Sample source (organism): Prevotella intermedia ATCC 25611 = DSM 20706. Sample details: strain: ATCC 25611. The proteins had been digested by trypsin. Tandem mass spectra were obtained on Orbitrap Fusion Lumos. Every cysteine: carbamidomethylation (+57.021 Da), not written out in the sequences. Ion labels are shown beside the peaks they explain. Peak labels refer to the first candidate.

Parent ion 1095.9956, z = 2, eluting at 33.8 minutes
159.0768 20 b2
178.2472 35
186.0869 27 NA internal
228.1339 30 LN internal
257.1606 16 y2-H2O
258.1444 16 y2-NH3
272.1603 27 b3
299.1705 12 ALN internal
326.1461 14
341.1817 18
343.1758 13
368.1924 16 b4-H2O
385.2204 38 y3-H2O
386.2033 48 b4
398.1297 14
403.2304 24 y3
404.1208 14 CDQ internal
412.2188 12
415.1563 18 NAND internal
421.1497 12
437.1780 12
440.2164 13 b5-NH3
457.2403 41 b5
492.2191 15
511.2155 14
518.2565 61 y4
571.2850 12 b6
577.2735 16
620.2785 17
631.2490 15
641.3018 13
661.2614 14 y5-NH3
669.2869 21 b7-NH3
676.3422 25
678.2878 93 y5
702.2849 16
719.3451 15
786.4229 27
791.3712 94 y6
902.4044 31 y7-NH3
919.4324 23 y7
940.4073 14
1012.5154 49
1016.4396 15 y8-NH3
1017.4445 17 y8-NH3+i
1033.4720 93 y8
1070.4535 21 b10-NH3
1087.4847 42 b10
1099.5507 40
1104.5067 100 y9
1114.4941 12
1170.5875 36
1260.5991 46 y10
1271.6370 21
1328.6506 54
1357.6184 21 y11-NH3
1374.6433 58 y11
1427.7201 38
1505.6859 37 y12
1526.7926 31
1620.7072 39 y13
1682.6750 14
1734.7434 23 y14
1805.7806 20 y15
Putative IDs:
  SALNANDMNK[+27.9949]ANQLCDQQK (confidence 0.90)
Precursor error: -1.2 ppm
Share of listed intensity explained: 67%
Backbone bonds with an ion: 15 of 18
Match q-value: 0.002
Measured neutral mass: 2189.977 Da